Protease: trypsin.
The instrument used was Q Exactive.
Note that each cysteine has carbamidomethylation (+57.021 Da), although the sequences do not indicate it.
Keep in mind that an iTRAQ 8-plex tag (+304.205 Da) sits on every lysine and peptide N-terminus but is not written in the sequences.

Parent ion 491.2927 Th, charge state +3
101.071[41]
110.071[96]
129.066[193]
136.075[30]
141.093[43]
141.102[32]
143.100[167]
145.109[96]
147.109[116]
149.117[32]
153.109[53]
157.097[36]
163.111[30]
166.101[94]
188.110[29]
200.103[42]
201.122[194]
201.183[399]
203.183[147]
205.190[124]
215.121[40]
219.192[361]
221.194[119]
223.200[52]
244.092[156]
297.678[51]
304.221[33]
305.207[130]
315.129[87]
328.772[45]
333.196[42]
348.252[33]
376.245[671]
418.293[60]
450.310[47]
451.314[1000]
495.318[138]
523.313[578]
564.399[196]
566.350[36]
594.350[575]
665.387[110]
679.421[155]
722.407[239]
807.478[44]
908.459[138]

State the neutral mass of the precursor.
Subtract 1.00728 from the m/z and multiply the result by 3: 1470.856 Da.

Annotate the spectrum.
m/z 101.07: int AG-28
m/z 129.07: int AG
m/z 200.10: int AAG
m/z 244.09: int GAD
m/z 305.21: tag ion
m/z 315.13: int AGAD
m/z 348.25: a1
m/z 376.25: b1
m/z 451.31: y1
m/z 495.32: a2
m/z 523.31: b2
m/z 564.40: y2
m/z 566.35: a3
m/z 594.35: b3
m/z 665.39: b4
m/z 679.42: y3
m/z 722.41: b5
m/z 807.48: y5

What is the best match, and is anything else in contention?
AFAAGADIK 0.99

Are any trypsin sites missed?
No site was missed.

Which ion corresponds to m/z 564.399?
Ion: y2. m/z: 564.399. Corresponds to the last 2 residues (IK), charge 1+.